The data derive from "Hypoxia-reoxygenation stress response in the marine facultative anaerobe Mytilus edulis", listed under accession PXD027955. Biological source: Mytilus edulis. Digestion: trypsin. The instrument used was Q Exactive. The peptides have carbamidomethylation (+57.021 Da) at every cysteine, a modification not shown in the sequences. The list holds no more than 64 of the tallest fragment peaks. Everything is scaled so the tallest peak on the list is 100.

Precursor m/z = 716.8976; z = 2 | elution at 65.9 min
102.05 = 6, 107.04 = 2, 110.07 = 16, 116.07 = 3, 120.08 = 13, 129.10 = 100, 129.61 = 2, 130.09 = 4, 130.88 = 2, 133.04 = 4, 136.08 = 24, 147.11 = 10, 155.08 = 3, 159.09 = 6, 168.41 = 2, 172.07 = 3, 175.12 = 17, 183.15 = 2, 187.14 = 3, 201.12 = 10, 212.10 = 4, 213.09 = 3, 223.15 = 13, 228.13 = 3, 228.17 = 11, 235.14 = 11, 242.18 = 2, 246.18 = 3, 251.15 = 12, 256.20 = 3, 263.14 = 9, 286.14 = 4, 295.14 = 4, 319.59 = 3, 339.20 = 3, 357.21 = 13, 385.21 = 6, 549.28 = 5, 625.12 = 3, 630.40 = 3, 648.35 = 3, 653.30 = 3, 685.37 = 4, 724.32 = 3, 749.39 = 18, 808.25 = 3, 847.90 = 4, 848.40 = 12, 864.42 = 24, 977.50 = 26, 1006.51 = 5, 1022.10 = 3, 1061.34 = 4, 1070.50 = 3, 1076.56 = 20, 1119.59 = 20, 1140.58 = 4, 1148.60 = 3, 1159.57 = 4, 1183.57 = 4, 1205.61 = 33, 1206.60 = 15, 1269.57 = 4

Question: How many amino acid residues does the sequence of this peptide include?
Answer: Length: 12 residues.

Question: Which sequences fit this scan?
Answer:
  VKEVIDTVTLCR | high, 99%

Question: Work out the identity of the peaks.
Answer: 102.05 immonium E | 133.04 immonium C(cam) | 175.12 y1 | 228.17 b2 | 339.20 b3-H2O | 357.21 b3 | 549.28 y4 | 648.35 y5 | 749.39 y6 | 864.42 y7 | 977.50 y8 | 1076.56 y9 | 1205.61 y10

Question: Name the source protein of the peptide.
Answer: non-specific serine/threonine protein kinase (MEDL_32151, A0A8S3SA43), residues 79 to 90.

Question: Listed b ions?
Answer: b2 and b3.

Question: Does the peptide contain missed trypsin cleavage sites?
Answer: 1, namely after K2.